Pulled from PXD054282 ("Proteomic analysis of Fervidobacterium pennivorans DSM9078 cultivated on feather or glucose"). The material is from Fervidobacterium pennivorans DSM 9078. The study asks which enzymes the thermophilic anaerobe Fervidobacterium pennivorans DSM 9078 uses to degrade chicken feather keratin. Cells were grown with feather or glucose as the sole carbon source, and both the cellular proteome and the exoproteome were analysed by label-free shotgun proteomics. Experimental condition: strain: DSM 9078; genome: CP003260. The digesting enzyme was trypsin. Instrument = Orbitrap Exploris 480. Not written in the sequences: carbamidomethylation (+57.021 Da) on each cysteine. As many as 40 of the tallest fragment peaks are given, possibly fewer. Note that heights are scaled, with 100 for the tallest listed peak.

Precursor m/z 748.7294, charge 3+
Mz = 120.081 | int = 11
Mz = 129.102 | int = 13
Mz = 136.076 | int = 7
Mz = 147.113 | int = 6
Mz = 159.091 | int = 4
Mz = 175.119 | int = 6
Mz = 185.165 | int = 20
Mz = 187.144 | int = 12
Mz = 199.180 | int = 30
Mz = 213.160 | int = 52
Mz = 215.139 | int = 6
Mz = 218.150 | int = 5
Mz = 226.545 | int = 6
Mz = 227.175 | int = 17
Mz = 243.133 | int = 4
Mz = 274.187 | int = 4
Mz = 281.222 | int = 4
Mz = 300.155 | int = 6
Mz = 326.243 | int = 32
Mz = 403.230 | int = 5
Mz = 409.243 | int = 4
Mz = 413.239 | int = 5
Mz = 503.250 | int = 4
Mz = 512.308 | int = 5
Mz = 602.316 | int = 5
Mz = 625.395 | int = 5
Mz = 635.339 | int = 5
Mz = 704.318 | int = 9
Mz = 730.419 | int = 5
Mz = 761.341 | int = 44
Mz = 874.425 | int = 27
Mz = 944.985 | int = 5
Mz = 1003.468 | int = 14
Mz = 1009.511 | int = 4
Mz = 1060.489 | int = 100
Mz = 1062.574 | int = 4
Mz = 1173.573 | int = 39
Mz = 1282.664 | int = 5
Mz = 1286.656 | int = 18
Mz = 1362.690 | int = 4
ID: ILEGPNSEDLEFKNVIEVAK (0.90)
Modifications: none; Calculated monoisotopic mass: 2243.1685 Da; Precursor mass error: -1.0 ppm; Matched intensity: 17%; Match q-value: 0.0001; Organism: Fervidobacterium pennivorans; Precursor neutral mass: 2243.166 Da
Matched peaks:
mz,ion
199.180,a2
227.175,b2
129.102,y1-H2O
120.081,imm F
147.113,y1
944.985,y17++
413.239,b4
218.150,y2
1009.511,y18++